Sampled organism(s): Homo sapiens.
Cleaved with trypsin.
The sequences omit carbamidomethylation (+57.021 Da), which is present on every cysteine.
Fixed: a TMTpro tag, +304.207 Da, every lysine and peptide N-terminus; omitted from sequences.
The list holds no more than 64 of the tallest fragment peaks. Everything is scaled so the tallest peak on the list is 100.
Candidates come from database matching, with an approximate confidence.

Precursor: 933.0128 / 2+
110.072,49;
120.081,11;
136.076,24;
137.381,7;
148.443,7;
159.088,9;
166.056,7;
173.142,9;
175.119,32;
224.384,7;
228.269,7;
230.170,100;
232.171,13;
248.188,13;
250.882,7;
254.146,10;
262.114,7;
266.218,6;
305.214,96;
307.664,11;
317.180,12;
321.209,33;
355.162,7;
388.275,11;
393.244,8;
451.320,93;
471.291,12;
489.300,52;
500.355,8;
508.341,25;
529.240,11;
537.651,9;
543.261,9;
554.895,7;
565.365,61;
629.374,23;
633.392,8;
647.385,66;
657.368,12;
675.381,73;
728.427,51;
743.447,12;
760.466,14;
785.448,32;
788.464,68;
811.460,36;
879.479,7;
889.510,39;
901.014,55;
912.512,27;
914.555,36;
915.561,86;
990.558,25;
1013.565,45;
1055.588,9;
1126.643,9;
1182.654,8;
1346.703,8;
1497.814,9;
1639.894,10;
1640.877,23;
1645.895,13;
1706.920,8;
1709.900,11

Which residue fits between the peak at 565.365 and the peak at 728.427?
The residue mass of tyrosine (Y) is 163.063, which matches the gap of 163.062.

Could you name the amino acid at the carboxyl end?
Lysine, symbol K.

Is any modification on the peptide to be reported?
Affirmative: oxidation on M7.

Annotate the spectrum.
451.320: y1, 508.341: y2, 565.365: y3, 728.427: y4, 489.300: b2, 675.381: b3, 788.464: b4, 889.510: b5, 990.558: b6, 811.460: y5-CH4SO, 912.512: y6-CH4SO, 1013.565: y7-CH4SO, 1126.643: y8-CH4SO, 471.291: b2-H2O, 657.368: b3-H2O, 647.385: a3, 760.466: a4, 901.014: prec-CH4SO++, 136.076: imm(Y), 305.214: intact tag

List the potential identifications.
PSWITTM[+15.9949]YGGK, 99%

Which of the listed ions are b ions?
b2, b3, b4, b5 and b6.

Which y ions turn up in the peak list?
y1, y2, y3 and y4.

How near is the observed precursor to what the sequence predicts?
Against the calculated m/z of 933.0098, the error is +3.2 ppm.